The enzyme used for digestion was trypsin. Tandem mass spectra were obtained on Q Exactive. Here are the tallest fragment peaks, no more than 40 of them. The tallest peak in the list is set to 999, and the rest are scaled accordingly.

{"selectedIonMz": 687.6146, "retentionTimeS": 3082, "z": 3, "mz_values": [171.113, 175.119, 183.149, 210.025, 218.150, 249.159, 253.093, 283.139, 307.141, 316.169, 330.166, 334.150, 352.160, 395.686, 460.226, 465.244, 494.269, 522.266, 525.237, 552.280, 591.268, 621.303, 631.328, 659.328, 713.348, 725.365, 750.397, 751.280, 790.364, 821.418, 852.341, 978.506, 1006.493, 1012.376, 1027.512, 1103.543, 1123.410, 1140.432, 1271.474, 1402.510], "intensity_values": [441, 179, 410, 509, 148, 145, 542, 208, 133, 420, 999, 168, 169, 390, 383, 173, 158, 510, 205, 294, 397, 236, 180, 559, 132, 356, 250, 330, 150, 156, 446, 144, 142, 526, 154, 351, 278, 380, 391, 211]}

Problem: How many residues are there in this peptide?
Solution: Residues: 17.

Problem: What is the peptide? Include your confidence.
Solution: {"HDVLGHMMQC(+57.02)TC(+57.02)MGNNR": "99%"}

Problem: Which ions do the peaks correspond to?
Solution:
- internal LG, 171.11
- y1, 175.12
- b2, 253.09
- b6^2, 330.17
- b3-18, 334.15
- b3, 352.16
- b7^2, 395.69
- y4, 460.23
- b4, 465.24
- a5, 494.27
- b5, 522.27
- b9^2, 525.24
- y5, 591.27
- a6, 631.33
- b6, 659.33
- b7, 790.36
- y7, 852.34
- y8, 1012.38
- y9-17, 1123.41
- y9, 1140.43
- y10, 1271.47
- y11, 1402.51

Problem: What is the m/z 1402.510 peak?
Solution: The ion observed at m/z 1402.510 is y11. It represents the last 11 residues (MMQCTCMGNNR), charge 1+.